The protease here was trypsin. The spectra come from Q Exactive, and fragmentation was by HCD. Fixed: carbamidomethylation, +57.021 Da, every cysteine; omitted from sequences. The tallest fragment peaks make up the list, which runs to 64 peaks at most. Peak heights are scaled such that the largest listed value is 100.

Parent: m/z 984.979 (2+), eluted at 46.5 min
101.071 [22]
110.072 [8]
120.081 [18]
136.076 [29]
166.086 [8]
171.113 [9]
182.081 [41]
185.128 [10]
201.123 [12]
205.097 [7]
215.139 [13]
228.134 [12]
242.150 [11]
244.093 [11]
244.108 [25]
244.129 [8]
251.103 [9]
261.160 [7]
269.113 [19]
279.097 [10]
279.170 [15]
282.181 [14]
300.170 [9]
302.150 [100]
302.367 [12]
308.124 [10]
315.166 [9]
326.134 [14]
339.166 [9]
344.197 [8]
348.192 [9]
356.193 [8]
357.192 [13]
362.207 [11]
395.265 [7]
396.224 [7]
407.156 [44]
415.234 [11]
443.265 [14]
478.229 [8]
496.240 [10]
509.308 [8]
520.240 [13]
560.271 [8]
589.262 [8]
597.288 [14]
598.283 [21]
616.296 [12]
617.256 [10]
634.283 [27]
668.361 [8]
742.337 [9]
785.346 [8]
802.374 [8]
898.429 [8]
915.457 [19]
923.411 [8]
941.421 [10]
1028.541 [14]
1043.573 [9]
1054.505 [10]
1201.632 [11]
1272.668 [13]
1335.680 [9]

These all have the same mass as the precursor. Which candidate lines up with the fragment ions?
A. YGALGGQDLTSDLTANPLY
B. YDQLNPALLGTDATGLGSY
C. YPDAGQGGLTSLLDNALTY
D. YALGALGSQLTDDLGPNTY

B: YDQLNPALLGTDATGLGSY.

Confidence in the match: firm, 99%
Ion assignments:
407.16 → b3
182.08 → y1
136.08 → Imm-Y
634.28 → b5
101.07 → Imm-Q
915.46 → b8
269.11 → y2
1028.54 → b9
326.13 → y3
597.29 → y6
282.18 → PAL internal
520.24 → b4
228.13 → GLG internal
1054.51 → y11
496.24 → y5
308.12 → y3-H2O
941.42 → y10
617.26 → b5-NH3
279.10 → b2
315.17 → GLGS internal
251.10 → a2
1335.68 → y14
898.43 → b8-NH3
785.35 → b7-NH3
478.23 → y5-H2O
802.37 → b7
356.19 → QLN internal
923.41 → y10-H2O
395.27 → PALL internal
396.22 → LNPA internal